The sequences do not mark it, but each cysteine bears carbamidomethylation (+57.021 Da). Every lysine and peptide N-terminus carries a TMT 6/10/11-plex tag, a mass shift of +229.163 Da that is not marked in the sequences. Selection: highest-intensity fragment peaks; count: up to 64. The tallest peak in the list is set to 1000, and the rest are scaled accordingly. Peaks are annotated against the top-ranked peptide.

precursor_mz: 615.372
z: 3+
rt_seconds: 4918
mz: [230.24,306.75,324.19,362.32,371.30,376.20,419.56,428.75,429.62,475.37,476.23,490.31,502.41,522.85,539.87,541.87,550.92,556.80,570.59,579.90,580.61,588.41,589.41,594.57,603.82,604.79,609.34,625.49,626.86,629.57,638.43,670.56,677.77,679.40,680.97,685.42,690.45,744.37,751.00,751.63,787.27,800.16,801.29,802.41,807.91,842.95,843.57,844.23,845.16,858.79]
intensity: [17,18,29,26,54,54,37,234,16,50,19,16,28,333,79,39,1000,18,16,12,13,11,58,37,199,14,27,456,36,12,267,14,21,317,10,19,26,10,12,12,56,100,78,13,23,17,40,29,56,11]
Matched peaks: y1 at 376.20; y7^2+ at 522.85
Top hit: LATGLDGVRIENK, 0.90
Elemental formula: C75[13C]8H144N20[15N]2O24
Cleavages seen: 2 of 12
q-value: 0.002
Organism: Mus musculus

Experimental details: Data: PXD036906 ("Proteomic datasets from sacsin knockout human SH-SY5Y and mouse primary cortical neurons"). The sample originates from Mus musculus. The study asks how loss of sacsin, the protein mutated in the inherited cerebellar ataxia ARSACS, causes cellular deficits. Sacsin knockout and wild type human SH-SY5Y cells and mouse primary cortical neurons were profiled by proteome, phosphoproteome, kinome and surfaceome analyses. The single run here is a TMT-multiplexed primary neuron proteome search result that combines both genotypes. Digestion enzyme: trypsin. These are CID spectra. Fragment m/z values are accurate only to about 0.5.